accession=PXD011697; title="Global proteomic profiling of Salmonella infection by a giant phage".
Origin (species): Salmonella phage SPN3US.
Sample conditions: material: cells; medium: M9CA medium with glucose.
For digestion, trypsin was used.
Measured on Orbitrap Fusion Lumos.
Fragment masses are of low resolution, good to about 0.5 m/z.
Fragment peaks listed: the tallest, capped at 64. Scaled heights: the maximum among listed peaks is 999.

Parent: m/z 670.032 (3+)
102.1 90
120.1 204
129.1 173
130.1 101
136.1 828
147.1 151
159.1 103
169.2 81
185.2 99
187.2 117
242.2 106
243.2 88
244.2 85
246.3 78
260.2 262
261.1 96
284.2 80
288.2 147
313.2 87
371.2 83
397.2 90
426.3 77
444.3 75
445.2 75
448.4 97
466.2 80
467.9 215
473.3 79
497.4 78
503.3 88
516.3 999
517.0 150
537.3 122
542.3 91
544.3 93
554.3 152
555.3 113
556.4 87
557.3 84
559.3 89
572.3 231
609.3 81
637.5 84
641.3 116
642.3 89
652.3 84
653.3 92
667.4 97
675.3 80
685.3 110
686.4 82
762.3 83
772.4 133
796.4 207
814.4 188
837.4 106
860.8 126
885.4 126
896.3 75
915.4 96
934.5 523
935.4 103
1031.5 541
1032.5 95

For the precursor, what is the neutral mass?
The value is 2007.074 Da, the product of (m/z − 1.00728) and 3.

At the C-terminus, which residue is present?
The residue is lysine (K).

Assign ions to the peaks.
516.3  y9^2+
136.1  imm(Y)
1031.5  y9
934.5  y8
260.2  y2
572.3  b6
467.9  y8^2+
120.1  imm(F)
814.4  b8
147.1  y1
685.3  b7
837.4  y7
935.4  y8 iso1
667.4  b7-18
1032.5  y9 iso1
313.2  b3
637.5  y5

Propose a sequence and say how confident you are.
QLATSAIEYPPSLFVMIK (0.99)

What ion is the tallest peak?
m/z: 516.3 | Ion: y9^2+ | Description: the last 9 residues (PPSLFVMIK), charge 2+